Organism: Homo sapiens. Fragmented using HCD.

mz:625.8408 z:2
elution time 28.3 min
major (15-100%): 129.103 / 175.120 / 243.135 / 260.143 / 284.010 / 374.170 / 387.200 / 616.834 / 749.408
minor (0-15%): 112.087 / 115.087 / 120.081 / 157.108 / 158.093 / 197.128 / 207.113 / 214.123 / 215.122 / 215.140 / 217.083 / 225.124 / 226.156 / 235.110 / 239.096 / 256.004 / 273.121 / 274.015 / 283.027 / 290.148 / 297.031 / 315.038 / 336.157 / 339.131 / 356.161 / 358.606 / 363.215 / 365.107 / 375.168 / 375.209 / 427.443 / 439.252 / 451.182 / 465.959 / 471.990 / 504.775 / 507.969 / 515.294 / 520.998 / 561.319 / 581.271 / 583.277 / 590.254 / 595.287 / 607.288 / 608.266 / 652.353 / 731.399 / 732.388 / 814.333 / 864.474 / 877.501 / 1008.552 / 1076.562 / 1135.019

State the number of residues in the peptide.
10 residues.

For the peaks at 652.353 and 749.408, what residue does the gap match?
A residue mass of 97.053, that of proline (P), matches the observed gap of 97.055.

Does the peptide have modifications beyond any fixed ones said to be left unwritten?
None to report.

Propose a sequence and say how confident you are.
ELMKPHKPDR - 99%

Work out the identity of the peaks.
749.408 y6 | 175.120 y1 | 616.834 prec-18^2 | 243.135 b2 | 374.170 b3 | 387.200 y3 | 260.143 internal MK | 504.775 y8^2 | 215.140 a2 | 439.252 y7^2 | 1008.552 y8 | 877.501 y7 | 363.215 internal KPH | 273.121 y2-17 | 515.294 y4 | 158.093 y1-17 | 1076.562 b9 | 375.209 y6^2 | 356.161 b3-18 | 561.319 y9^2 | 732.388 y6-17 | 864.474 b7 | 652.353 y5 | 731.399 y6-18 | 112.087 immonium R-17 | 290.148 y2 | 226.156 internal KP | 225.124 b2-18 | 157.108 y1-18